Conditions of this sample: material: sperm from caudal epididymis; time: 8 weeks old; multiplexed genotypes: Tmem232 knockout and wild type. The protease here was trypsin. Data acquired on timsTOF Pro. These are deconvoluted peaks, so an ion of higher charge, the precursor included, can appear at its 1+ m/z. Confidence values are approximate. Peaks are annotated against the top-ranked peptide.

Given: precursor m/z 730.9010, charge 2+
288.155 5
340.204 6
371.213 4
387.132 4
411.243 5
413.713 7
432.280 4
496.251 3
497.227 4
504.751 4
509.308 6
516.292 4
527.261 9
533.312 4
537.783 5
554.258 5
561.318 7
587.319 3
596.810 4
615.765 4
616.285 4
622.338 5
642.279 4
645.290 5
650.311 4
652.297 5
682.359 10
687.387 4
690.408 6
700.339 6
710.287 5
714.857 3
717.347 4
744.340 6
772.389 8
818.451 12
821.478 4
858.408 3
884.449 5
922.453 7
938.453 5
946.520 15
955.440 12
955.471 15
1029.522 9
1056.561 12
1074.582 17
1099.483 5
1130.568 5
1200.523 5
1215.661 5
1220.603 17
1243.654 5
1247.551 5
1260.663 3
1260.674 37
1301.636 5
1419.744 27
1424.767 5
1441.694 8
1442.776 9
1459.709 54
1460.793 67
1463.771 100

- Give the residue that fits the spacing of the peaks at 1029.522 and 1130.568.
  For a gap of 101.046, the match is threonine (T), with residue mass 101.048.

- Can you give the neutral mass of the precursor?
  1459.787 Da, the result of (m/z minus 1.00728) times 2.

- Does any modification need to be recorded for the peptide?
  No modification to report.

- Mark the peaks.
  y4 432.280; y5 561.318; y7 818.451; y8 946.520; y9 1074.582; y9^2 537.783; y10^2 587.319; y11 1260.674; y12^2 687.387; b3 288.155; b7 772.389; b9 1029.522; b10 1130.568; b11 1243.654; b11^2 622.338; y9-H2O 1056.561; a11 1215.661; p 1460.793

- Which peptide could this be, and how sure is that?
  - SISVQQEKETIAK | 99%

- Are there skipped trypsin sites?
  Number missed: 1, directly after K8.

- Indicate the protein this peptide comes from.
  ATP synthase peripheral stalk subunit b, mitochondrial (Atp5pb, Q9CQQ7), residues 226 to 238.

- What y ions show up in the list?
  y4, y5, y7, y8, y9, y10, y11 and y12.

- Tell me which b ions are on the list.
  b3, b7, b9, b10 and b11.